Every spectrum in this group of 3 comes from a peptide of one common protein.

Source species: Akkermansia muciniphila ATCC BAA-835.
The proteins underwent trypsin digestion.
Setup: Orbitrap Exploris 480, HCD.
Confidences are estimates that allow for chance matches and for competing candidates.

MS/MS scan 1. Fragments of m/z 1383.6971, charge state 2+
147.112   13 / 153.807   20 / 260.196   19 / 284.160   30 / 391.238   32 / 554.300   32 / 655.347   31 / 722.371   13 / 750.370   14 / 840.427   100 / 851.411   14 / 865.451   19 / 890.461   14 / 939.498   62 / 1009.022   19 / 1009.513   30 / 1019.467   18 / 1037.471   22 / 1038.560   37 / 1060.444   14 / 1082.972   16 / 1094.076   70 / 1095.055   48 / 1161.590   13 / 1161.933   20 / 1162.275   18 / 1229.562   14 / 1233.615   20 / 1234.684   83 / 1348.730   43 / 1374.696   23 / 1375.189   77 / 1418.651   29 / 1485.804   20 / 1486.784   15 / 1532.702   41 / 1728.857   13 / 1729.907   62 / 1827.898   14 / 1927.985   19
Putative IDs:
1) STLYDGLTGEPFHNPVVVGQTYMLK (confident, 99%)
Explained peaks: y1 at 147.112, y2 at 260.196, y3 at 391.238, y4 at 554.300, y5 at 655.347, y7 at 840.427, y8 at 939.498, y9 at 1038.560, y11 at 1234.684, y12 at 1348.730, y13 at 1485.804, y15 at 1729.907, y15 2+ at 865.451, y18 2+ at 1009.022, y20 2+ at 1094.076, b7 at 750.370, b8 at 851.411, b10 at 1037.471, b13 at 1418.651, b14 at 1532.702, b17 at 1827.898, b3-H2O at 284.160, b10-H2O at 1019.467, a7 at 722.371, parent-H2O 2+ at 1374.696, parent-NH3 2+ at 1375.189

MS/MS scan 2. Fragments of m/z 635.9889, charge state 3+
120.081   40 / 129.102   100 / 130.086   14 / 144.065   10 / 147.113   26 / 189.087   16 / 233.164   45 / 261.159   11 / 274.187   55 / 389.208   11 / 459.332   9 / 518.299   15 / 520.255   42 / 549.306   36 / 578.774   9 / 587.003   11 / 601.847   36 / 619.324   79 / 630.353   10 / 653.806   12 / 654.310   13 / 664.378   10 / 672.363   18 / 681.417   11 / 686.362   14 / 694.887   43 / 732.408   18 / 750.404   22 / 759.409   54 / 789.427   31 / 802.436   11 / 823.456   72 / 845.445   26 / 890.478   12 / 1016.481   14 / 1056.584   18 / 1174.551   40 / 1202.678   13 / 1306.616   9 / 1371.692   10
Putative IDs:
1) DTSLRVPSGCTGIVMDVR (confident, 99%)
Explained peaks: y2 at 274.187, y4 at 520.255, y5 at 619.324, y6 at 732.408, y7 at 789.427, y8 at 890.478, y16 2+ at 845.445, b6 at 672.363, b10 at 1016.481, b12 at 1174.551, b12-H2O 2+ at 578.774, a2 at 189.087

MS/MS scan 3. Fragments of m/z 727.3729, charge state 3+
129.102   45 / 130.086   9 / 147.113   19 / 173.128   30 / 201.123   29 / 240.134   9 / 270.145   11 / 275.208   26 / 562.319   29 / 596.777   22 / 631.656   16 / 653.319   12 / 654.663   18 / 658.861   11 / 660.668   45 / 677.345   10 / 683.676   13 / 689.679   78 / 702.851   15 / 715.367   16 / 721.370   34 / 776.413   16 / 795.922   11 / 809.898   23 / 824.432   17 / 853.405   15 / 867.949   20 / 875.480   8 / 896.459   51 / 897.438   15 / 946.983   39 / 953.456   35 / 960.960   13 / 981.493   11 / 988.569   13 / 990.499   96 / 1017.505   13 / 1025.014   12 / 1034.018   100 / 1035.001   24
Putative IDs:
1) ISSTGSGHHRGDLVVDSAEKK (confident, 99%)
Explained peaks: y1 at 147.113, y2 at 275.208, y5 at 562.319, y6 at 677.345, y7 at 776.413, y8 at 875.480, y9 at 988.569, y12 2+ at 658.861, y14 2+ at 795.922, y15 2+ at 824.432, y16 2+ at 867.949, y17 2+ at 896.459, y18 2+ at 946.983, y18 3+ at 631.656, y19 2+ at 990.499, y19 3+ at 660.668, y20 2+ at 1034.018, y20 3+ at 689.679, b2 at 201.123, b12 2+ at 596.777, b13 2+ at 653.319, b14 2+ at 702.851, b16 2+ at 809.898, b19 2+ at 953.456, b20 2+ at 1017.505, y1-H2O at 129.102, y1-NH3 at 130.086, y19-H2O 2+ at 981.493, y20-H2O 2+ at 1025.014, b3-H2O at 270.145, a2 at 173.128, parent-H2O 3+ at 721.370

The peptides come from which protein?
DNA-directed RNA polymerase subunit beta (rpoB, B2UQY2).

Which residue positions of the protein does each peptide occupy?
DTSLRVPSGCTGIVMDVR (863-880), ISSTGSGHHRGDLVVDSAEKK (881-901), STLYDGLTGEPFHNPVVVGQTYMLK (1139-1163).

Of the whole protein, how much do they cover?
Sequence coverage: 64/1312 residues, 5%.